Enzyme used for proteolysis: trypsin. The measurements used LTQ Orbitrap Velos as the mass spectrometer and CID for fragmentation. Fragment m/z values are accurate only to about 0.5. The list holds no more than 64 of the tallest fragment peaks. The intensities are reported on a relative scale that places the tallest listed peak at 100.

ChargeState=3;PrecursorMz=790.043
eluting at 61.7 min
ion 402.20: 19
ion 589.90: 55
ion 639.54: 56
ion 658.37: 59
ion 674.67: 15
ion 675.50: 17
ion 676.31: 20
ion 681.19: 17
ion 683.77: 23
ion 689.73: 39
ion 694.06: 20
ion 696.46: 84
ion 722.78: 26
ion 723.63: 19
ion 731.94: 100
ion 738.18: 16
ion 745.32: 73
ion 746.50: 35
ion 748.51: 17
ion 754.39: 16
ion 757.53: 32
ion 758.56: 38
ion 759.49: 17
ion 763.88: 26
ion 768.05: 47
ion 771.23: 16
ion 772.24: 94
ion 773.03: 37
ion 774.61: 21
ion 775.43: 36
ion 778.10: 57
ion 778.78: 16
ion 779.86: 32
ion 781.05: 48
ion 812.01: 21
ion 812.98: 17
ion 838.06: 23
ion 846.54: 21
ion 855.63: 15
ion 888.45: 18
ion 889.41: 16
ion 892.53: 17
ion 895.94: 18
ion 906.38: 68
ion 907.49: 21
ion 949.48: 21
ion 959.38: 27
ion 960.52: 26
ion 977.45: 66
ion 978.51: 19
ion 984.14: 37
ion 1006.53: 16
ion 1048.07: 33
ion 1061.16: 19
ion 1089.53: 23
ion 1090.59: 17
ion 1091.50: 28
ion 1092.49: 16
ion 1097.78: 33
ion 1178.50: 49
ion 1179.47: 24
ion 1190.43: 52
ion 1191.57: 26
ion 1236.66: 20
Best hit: TEGQYDVLANVN(deam)GGGFSGQAGAVR
Probability correct: 95%
Chemical formula: C100H154N30O37
Calculated monoisotopic mass: 2367.1091 Da
Matched intensity: 54%
Bonds covered: 14 of 23
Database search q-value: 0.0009
Precursor neutral mass: 2367.107 Da
Order not fixed by the main ion series: T1-Y5, V7-L8, N12-G13, G18-A20, G21-A22
Fragment ions:
402.20,y4+
658.37,y7+
745.32,y8+
892.53,y9+
949.48,y10+
1006.53,y11+
1178.50,y13+
589.90,y13++
639.54,y14++
696.46,y15++
731.94,y16++
838.06,y18++
895.94,y19++
906.38,b8+
977.45,b9+
1091.50,b10+
1190.43,b11+
984.14,b20++
1048.07,b22++
1097.78,b23++
676.31,b6-H2O+
888.45,b8-H2O+
959.38,b9-H2O+
746.50,y8+ 13C
907.49,b8+ 13C
978.51,b9+ 13C
1092.49,b10+ 13C
1179.47,y13+ 13C
1191.57,b11+ 13C